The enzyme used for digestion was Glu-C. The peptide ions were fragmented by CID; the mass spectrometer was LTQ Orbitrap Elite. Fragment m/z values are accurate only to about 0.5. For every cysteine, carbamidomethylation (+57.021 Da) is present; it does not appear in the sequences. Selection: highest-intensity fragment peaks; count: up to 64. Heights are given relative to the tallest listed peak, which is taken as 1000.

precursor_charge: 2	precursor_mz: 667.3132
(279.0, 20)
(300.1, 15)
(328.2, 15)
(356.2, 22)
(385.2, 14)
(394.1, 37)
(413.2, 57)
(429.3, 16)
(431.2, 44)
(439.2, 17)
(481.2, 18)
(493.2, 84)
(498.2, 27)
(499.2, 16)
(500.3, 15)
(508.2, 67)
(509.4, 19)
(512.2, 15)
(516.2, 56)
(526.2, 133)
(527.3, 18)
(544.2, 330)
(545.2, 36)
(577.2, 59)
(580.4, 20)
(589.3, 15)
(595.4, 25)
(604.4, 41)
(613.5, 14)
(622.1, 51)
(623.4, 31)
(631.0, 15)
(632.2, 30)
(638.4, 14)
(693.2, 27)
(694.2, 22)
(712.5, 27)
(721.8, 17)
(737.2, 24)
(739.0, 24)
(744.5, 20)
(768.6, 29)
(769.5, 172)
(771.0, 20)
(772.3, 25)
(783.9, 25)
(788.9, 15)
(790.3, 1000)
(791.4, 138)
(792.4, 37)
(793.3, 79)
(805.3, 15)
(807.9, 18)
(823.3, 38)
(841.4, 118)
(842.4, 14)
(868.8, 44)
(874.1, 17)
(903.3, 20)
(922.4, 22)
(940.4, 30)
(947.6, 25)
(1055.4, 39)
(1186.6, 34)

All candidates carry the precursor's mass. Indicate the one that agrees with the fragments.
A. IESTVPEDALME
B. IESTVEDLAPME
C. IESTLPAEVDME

C

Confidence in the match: firm
What each peak is: y3 394.1, b4-18 413.2, b4 431.2, y4 493.2, a5 516.2, b5-18 526.2, b5-18 iso1 527.3, b5 544.2, b5 iso1 545.2, y5 622.1, y6 693.2, b7 712.5, y7-18 772.3, y7 790.3, y7 iso1 791.4, b8-18 823.3, b8 841.4, b8 iso1 842.4, b9-18 922.4, b9 940.4, b10 1055.4, b11 1186.6